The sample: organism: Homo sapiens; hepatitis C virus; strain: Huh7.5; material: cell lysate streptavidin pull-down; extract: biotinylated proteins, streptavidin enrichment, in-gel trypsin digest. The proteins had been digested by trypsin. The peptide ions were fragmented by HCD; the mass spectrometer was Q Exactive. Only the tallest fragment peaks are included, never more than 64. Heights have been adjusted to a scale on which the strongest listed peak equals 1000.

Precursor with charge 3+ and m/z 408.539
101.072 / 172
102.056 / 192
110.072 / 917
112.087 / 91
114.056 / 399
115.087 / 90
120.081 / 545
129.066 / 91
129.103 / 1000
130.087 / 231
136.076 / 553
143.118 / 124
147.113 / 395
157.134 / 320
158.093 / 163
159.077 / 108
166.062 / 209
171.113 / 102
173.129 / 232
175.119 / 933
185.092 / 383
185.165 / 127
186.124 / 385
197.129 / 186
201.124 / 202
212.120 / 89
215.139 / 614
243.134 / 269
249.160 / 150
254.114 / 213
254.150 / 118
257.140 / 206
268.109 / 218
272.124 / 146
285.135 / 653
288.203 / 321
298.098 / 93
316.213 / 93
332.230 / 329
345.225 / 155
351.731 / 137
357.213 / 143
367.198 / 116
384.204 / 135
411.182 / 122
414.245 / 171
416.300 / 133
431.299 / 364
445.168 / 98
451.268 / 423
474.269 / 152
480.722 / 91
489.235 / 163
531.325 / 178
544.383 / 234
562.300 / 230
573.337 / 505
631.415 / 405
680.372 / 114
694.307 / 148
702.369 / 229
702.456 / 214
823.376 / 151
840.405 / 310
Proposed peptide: VFHC[Carbamidomethyl]TQYIR
Certainty: almost certain
Chemical formula: C55H82N16O14S | Explained intensity: 32% | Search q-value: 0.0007 | Precursor neutral mass: 1222.595 Da | Stretches of unproven order: V1-F2, T5-Q6
Ion assignments: {"101.072": "immonium Q", "110.072": "immonium H", "112.087": "immonium R-NH3", "120.081": "immonium F", "136.076": "immonium Y", "158.093": "y1-NH3", "175.119": "y1", "288.203": "y2", "384.204": "b3", "445.168": "FHC[Carbamidomethyl] internal", "451.268": "y3", "480.722": "y7-NH3²⁺", "489.235": "y7²⁺", "562.300": "y4-NH3", "680.372": "y5", "823.376": "y6-NH3", "840.405": "y6"}